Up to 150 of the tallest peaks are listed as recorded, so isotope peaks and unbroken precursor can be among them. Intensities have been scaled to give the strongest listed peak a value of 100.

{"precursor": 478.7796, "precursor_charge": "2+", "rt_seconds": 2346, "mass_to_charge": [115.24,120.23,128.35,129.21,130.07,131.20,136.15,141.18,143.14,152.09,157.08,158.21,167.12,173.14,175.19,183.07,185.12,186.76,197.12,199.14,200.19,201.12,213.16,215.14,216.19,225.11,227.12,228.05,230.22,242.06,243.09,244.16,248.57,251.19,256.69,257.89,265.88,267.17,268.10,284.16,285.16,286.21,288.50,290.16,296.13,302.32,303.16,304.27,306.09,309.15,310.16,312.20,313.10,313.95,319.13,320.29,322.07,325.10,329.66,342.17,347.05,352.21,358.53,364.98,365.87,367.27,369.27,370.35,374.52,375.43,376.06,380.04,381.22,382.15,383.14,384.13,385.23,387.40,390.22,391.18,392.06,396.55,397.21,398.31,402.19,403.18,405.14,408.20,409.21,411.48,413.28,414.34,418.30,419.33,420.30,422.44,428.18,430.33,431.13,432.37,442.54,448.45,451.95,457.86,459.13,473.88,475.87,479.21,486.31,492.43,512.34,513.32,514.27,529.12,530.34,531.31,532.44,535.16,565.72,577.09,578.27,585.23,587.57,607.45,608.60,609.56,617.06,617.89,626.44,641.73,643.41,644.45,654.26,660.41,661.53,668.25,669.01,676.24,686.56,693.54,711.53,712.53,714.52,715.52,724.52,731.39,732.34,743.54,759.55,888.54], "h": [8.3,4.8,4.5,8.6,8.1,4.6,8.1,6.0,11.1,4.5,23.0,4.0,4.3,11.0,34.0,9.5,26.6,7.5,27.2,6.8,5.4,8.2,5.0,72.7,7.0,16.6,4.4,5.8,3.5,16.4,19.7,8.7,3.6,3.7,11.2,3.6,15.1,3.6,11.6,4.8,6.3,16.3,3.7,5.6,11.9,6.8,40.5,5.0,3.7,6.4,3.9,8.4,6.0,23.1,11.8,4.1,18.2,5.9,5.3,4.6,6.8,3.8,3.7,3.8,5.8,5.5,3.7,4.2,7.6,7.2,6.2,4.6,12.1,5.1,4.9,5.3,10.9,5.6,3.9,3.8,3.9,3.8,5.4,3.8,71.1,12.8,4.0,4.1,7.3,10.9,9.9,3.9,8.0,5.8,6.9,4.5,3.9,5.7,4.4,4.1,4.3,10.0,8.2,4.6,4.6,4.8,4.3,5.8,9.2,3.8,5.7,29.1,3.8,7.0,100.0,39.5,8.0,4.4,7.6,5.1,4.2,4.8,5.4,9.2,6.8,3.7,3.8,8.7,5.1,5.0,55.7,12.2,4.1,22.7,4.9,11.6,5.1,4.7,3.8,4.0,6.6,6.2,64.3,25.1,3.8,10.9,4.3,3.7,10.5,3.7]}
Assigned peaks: y4 at 530.34; a2 at 215.14; y3 at 402.19; y6 at 714.52; y5 at 643.41; y2 at 303.16; y4 M+1 at 531.31; y1 at 175.19; y4-NH3 at 513.32; y6 M+1 at 715.52; y1-H2O at 157.08; b2 at 243.09; b2-H2O at 225.11; a3 at 286.21; y4(2+) at 265.88; y3 M+1 at 403.18; y5 M+1 at 644.45; b3-H2O at 296.13; y3-NH3 at 385.23; b4-H2O at 409.21; y4-NH3 M+1 at 514.27
Proposed sequence: ELALQVQR [99%]
Modified residues: none; Molecular formula: C41H73N13O13; Precursor mass error: -0.5 ppm; Intensity explained: 44%; Bonds covered: 6 of 7

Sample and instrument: Source organism: Methylorubrum extorquens PA1. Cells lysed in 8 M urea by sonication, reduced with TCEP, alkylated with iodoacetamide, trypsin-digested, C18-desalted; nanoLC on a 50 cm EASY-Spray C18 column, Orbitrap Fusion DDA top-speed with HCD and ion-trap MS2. Experimental condition: strain: PA1; material: bacterial cells. Proteins were digested with trypsin. How were the spectra acquired? On Orbitrap Fusion, using HCD. Fragment tolerance: 0.5 m/z.